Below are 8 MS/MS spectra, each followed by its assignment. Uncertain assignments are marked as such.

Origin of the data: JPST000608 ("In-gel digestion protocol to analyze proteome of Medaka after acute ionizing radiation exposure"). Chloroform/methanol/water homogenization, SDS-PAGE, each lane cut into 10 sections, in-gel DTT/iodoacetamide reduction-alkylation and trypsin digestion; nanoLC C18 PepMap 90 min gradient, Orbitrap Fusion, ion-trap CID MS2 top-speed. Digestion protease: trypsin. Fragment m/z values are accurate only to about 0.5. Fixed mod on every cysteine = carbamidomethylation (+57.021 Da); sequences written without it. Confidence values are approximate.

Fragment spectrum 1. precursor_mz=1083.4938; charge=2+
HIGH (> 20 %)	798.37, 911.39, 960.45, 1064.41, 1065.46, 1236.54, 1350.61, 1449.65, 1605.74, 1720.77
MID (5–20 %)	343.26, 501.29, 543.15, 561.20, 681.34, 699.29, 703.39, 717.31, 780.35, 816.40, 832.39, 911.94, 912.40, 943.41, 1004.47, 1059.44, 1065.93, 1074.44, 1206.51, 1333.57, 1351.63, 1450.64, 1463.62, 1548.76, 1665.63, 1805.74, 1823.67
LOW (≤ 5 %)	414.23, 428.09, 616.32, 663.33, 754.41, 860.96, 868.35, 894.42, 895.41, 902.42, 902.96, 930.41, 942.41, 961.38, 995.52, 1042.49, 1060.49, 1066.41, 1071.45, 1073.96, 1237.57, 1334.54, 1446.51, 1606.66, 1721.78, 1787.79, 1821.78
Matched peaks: [(343.26, "y3"), (414.23, "y4"), (501.29, "y5"), (616.32, "y6"), (703.39, "y7"), (832.39, "y8"), (960.45, "y9"), (1236.54, "y11"), (1350.61, "y12"), (1449.65, "y13"), (1548.76, "y14"), (1605.74, "y15"), (1720.77, "y16"), (860.96, "y16 2+"), (1821.78, "y17"), (911.39, "y17 2+"), (1004.47, "y19 2+"), (561.20, "b6"), (717.31, "b8"), (816.40, "b9"), (930.41, "b10"), (1206.51, "b12"), (1334.54, "b13"), (1463.62, "b14"), (1665.63, "b16"), (1823.67, "b18"), (942.41, "y9-H2O"), (943.41, "y9-NH3"), (1071.45, "y10-H2O"), (1333.57, "y12-NH3"), (995.52, "y19-H2O 2+"), (428.09, "b5-H2O"), (543.15, "b6-H2O"), (699.29, "b8-H2O"), (798.37, "b9-H2O"), (1059.44, "b11-H2O"), (1446.51, "b14-NH3"), (1805.74, "b18-H2O"), (1074.44, "precursor-H2O 2+"), (961.38, "y9 isotope"), (1237.57, "y11 isotope"), (1351.63, "y12 isotope"), (1450.64, "y13 isotope"), (1606.66, "y15 isotope"), (1721.78, "y16 isotope")]
Match: GTGETN(deam)GVVNFEQESDSAPVK
Probability correct: 99%
Next best: n/a
Modified residues: deamidation on N6
Error: -1.4 ppm
Intensity explained: 82%
Bond coverage: 15 of 20
Precursor neutral mass: 2164.973 Da

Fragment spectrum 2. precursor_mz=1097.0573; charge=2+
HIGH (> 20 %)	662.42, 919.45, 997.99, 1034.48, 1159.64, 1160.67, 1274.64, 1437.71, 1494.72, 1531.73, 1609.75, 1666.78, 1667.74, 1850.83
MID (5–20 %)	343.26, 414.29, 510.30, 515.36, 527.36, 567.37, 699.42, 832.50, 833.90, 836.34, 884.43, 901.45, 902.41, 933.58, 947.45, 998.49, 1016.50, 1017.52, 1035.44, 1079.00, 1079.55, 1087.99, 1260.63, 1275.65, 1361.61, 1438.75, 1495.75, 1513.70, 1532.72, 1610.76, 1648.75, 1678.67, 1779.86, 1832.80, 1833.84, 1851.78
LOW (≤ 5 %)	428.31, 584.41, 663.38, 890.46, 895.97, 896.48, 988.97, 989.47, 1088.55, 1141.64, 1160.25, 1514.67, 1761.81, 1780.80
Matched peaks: [(343.26, "y3"), (515.36, "y5"), (662.42, "y6"), (832.50, "y8"), (933.58, "y9"), (1159.64, "y11"), (1274.64, "y12"), (1437.71, "y13"), (1494.72, "y14"), (1609.75, "y15"), (1666.78, "y16"), (833.90, "y16 2+"), (890.46, "y17 2+"), (947.45, "y18 2+"), (997.99, "y19 2+"), (527.36, "b5"), (584.41, "b6"), (699.42, "b7"), (919.45, "b9"), (1034.48, "b10"), (1260.63, "b12"), (1361.61, "b13"), (1531.73, "b15"), (1678.67, "b16"), (1850.83, "b18"), (1141.64, "y11-H2O"), (1648.75, "y16-H2O"), (988.97, "y19-H2O 2+"), (510.30, "b5-NH3"), (567.37, "b6-NH3"), (901.45, "b9-H2O"), (902.41, "b9-NH3"), (1016.50, "b10-H2O"), (1017.52, "b10-NH3"), (1513.70, "b15-H2O"), (1832.80, "b18-H2O"), (414.29, "y4 or b4"), (1779.86, "y17 or b17"), (1087.99, "precursor-H2O 2+"), (663.38, "y6 isotope"), (1035.44, "b10 isotope"), (1275.65, "y12 isotope"), (1438.75, "y13 isotope"), (1495.75, "y14 isotope"), (1532.72, "b15 isotope"), (1610.76, "y15 isotope"), (1667.74, "y16 isotope"), (1851.78, "b18 isotope")]
Match: VVTNIGN(deam)GYDPETGIFTAPVK
Probability correct: 99%
Next best: n/a
Modified residues: deamidation on N7
Error: -0.0 ppm
Intensity explained: 89%
Bond coverage: 14 of 20
Precursor neutral mass: 2192.100 Da

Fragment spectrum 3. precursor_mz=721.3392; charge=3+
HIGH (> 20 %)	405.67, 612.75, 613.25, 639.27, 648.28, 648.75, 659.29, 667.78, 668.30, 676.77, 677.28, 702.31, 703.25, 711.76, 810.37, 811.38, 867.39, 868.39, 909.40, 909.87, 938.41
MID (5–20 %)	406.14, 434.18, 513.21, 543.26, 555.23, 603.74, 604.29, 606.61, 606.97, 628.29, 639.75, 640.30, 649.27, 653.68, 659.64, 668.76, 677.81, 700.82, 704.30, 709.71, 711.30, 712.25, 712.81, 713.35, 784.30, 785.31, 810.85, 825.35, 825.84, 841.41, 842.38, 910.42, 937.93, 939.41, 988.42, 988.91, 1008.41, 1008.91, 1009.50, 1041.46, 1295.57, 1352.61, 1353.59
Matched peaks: [(543.26, "y5"), (713.35, "y7"), (810.37, "y8"), (405.67, "y8 2+"), (867.39, "y9"), (434.18, "y9 2+"), (938.41, "y10"), (825.84, "y18 2+"), (909.87, "y20 2+"), (606.97, "y20 3+"), (937.93, "y21 2+"), (988.42, "y22 2+"), (659.64, "y22 3+"), (513.21, "b6"), (612.75, "b14 2+"), (1295.57, "b15"), (648.28, "b15 2+"), (1352.61, "b16"), (676.77, "b16 2+"), (810.85, "b19 2+"), (1008.91, "b23 2+"), (603.74, "b14-H2O 2+"), (639.27, "b15-H2O 2+"), (667.78, "b16-H2O 2+"), (868.39, "y9 isotope"), (939.41, "y10 isotope"), (1353.59, "b16 isotope")]
Match: GETGPAGRP(ox)GEAGAAGPP(ox)GPP(ox)GEK
Probability correct: 35%
Next best: n/a
Precursor neutral mass: 2160.996 Da

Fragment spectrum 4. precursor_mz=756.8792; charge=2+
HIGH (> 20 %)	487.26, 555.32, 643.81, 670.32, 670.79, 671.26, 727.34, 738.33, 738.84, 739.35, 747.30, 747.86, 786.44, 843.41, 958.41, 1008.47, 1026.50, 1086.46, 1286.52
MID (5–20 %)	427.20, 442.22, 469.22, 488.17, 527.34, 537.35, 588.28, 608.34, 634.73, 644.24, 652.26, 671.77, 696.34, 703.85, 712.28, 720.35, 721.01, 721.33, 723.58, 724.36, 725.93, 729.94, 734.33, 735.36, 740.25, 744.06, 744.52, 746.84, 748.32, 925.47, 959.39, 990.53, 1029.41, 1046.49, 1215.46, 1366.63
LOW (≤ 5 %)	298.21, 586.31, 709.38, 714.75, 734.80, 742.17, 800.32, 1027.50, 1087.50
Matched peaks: [(487.26, "y5"), (588.28, "y6"), (786.44, "y8"), (843.41, "y9"), (958.41, "y10"), (1029.41, "y11"), (1086.46, "y12"), (1215.46, "y13"), (608.34, "y13 2+"), (1286.52, "y14"), (643.81, "y14 2+"), (298.21, "b3"), (427.20, "b4"), (555.32, "b6"), (670.32, "b7"), (727.34, "b8"), (925.47, "b10"), (1026.50, "b11"), (1366.63, "b15"), (469.22, "y5-H2O"), (671.26, "y7-H2O"), (634.73, "y14-H2O 2+"), (537.35, "b6-H2O"), (652.26, "b7-H2O"), (709.38, "b8-H2O"), (1008.47, "b11-H2O"), (527.34, "a6"), (747.86, "precursor-H2O 2+"), (488.17, "y5 isotope"), (959.39, "y10 isotope"), (1027.50, "b11 isotope"), (1087.50, "y12 isotope")]
Match: IIAEGAN(deam)GPTTPGADK
Probability correct: 99%
Next best: n/a
Modified residues: deamidation on N7
Error: -1.9 ppm
Intensity explained: 67%
Bond coverage: 10 of 15
Precursor neutral mass: 1511.744 Da

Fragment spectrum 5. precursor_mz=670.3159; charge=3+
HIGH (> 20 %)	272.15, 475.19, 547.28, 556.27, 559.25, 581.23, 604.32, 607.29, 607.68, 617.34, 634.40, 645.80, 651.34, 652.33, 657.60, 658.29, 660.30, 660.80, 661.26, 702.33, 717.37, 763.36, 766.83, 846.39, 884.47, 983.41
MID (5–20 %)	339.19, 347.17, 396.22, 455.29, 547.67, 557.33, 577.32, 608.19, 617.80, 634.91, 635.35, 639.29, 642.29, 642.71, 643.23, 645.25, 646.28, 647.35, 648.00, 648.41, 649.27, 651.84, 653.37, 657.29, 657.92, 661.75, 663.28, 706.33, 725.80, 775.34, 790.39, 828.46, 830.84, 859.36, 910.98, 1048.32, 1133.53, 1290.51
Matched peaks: [(347.17, "y3"), (475.19, "y4"), (604.32, "y5"), (717.37, "y6"), (846.39, "y7"), (617.80, "y11 2+"), (725.80, "y13 2+"), (658.29, "b8"), (1048.32, "b12"), (581.23, "b13 2+"), (1290.51, "b14"), (645.80, "b14 2+"), (702.33, "b15 2+"), (766.83, "b16 2+"), (830.84, "b17 2+"), (859.36, "b18 2+"), (828.46, "y7-H2O")]
Match: AGTQAGATN(deam)GM(ox)ALELEQGDR isolated at M+2
Probability correct: 85%
Next best: n/a
Modified residues: deamidation on N9 and oxidation on M11
Intensity explained: 24%
Bond coverage: 10 of 19
Precursor neutral mass: 2007.926 Da (M+2 peak)

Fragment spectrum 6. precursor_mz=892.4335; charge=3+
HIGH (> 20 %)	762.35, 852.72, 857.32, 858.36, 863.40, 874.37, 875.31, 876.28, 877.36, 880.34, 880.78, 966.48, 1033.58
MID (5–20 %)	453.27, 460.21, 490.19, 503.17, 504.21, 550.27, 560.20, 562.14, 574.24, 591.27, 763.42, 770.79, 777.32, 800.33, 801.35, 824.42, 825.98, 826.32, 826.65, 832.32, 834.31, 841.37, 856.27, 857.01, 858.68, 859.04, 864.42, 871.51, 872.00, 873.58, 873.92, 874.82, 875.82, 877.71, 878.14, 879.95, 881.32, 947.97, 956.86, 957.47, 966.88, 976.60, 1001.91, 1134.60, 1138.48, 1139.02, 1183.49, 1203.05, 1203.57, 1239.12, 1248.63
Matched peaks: [(550.27, "y4"), (762.35, "y6"), (863.40, "y7"), (976.60, "y8"), (1033.58, "y9"), (1134.60, "y10"), (1248.63, "y11"), (824.42, "y15 2+"), (966.48, "y17 2+"), (1001.91, "y18 2+"), (1138.48, "y20 2+"), (1203.57, "y21 2+"), (880.34, "b8"), (1183.49, "b11"), (770.79, "b14 2+"), (956.86, "b18 2+"), (763.42, "y6 isotope"), (864.42, "y7 isotope")]
Match: TPAECLAHFGVNENTGLTPDQFKK isolated at M+1
Probability correct: 99%
Next best: n/a
Modified residues: only the fixed ones
Intensity explained: 30%
Bond coverage: 14 of 23
Precursor neutral mass: 2674.279 Da (M+1 peak)

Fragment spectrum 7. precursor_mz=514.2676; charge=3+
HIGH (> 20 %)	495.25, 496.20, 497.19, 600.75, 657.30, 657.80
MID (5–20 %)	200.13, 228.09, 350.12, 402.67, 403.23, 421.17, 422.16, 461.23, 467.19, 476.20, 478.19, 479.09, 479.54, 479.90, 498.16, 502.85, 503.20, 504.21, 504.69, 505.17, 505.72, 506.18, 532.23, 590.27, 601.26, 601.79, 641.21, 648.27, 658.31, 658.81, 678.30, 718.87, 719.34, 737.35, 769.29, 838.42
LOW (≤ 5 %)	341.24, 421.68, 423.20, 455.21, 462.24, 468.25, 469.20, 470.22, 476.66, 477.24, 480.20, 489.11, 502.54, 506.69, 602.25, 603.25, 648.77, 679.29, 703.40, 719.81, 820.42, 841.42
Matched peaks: [(461.23, "y4"), (590.27, "y5"), (703.40, "y6"), (402.67, "y7 2+"), (504.21, "y9 2+"), (600.75, "y11 2+"), (657.30, "y12 2+"), (228.09, "b2"), (341.24, "b3"), (478.19, "b4"), (737.35, "b7"), (838.42, "b8"), (200.13, "a2"), (462.24, "y4 isotope")]
Match: NIIHGSDTLEN(deam)AKK
Probability correct: 95%
Next best: n/a
Modified residues: deamidation on N11
Error: -5.4 ppm
Intensity explained: 32%
Bond coverage: 8 of 13
Precursor neutral mass: 1539.781 Da

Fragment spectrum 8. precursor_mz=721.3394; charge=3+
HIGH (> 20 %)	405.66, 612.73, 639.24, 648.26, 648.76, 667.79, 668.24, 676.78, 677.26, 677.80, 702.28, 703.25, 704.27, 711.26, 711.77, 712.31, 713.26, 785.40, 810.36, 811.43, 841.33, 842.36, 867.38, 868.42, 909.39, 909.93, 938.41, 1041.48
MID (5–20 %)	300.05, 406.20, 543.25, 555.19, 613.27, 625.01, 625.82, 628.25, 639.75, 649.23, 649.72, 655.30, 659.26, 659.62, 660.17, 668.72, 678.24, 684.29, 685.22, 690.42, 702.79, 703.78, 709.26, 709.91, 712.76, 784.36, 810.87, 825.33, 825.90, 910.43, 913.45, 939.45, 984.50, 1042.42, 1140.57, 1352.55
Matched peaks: [(543.25, "y5"), (810.36, "y8"), (405.66, "y8 2+"), (867.38, "y9"), (938.41, "y10"), (825.90, "y18 2+"), (909.39, "y20 2+"), (659.62, "y22 3+"), (702.28, "y23 3+"), (612.73, "b14 2+"), (648.26, "b15 2+"), (1352.55, "b16"), (676.78, "b16 2+"), (810.87, "b19 2+"), (709.26, "b8-NH3"), (639.24, "b15-H2O 2+"), (667.79, "b16-H2O 2+"), (868.42, "y9 isotope"), (939.45, "y10 isotope")]
Match: GETGPAGRP(ox)GEAGAAGPP(ox)GPP(ox)GEK
Probability correct: 30%
Next best: n/a
Precursor neutral mass: 2160.996 Da